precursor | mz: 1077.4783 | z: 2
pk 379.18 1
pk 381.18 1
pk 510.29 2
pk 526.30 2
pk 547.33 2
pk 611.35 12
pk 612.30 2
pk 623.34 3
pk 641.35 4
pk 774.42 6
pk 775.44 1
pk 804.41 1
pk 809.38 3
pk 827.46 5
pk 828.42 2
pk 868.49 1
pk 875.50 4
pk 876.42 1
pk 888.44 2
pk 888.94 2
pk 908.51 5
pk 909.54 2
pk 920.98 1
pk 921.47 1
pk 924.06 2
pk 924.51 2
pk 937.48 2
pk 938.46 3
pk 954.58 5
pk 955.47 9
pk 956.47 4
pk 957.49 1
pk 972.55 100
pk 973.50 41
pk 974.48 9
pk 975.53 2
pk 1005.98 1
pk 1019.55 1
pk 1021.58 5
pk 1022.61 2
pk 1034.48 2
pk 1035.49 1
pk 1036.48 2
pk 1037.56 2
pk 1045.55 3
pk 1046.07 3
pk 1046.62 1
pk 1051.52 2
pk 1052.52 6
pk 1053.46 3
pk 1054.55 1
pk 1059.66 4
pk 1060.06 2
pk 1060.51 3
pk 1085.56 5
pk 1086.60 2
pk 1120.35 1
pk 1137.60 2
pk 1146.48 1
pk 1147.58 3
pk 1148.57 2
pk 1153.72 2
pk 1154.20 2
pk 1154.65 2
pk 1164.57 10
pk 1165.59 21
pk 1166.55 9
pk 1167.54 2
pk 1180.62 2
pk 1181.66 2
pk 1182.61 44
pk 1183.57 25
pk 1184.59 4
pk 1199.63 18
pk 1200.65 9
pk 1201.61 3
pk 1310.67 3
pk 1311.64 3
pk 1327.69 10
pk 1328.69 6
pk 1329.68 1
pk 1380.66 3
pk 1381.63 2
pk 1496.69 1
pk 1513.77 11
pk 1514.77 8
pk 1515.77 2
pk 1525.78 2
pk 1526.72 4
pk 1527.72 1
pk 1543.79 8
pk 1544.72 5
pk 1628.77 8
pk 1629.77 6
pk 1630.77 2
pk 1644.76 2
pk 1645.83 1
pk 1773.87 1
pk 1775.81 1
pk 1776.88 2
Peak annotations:
- 510.29: y(4)
- 611.35: y(5)
- 774.42: y(6)
- 875.50: y(7)
- 972.55: y(8)
- 1085.56: y(9)
- 1199.63: y(10)
- 1327.69: y(11)
- 1513.77: y(12)
- 1628.77: y(13)
- 888.44: y(14)++
- 641.35: b(6)
- 827.46: b(7)
- 955.47: b(8)
- 1182.61: b(10)
- 1380.66: b(12)
- 1543.79: b(13)
- 1644.76: b(14)
- 1773.87: b(15)
- 954.58: y(8)-H2O
- 1310.67: y(11)-NH3
- 623.34: b(6)-H2O
- 809.38: b(7)-H2O
- 937.48: b(8)-H2O
- 938.46: b(8)-NH3
- 1051.52: b(9)-H2O
- 1052.52: b(9)-NH3
- 1164.57: b(10)-H2O
- 1165.59: b(10)-NH3
- 1526.72: b(13)-NH3
- 612.30: y(5) isotope
- 775.44: y(6) isotope
- 828.42: b(7) isotope
- 876.42: y(7) isotope
- 956.47: b(8) isotope
- 973.50: y(8) isotope
- 1053.46: b(9)-NH3 isotope
- 1086.60: y(9) isotope
- 1166.55: b(10)-NH3 isotope
- 1183.57: b(10) isotope
- 1200.65: y(10) isotope
- 1311.64: y(11)-NH3 isotope
- 1328.69: y(11) isotope
- 1381.63: b(12) isotope
- 1514.77: y(12) isotope
- 1527.72: b(13)-NH3 isotope
- 1544.72: b(13) isotope
- 1629.77: y(13) isotope
- 1645.83: b(14) isotope
Peptide call: SGYAFDWQNLPTYTEM[Oxidation]SK
Chance of being right: 99%
Could also be: none
Mods: oxidation on M16 | Calculated mass: 2152.9412 Da | Precursor error: +0.4 ppm | Backbone bonds with an ion: 12 of 17 | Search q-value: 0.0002 | Species: Bifidobacterium longum | Measured neutral mass: 2152.942 Da

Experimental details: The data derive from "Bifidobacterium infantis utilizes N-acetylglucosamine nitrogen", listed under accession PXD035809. The study covers Bifidobacterium longum subsp. infantis and Bifidobacterium longum subsp. infantis ATCC 15697 = JCM 1222 = DSM 20088. The sample: strain: ATCC 15697 (UMA 272); material: cells; medium: modified MRS with L-cysteine 0.03% only; time: mid-exponential phase. The proteins had been digested by trypsin. The measurements were made on Orbitrap Fusion. Low-resolution MS/MS; allow 0.5 m/z on fragment masses.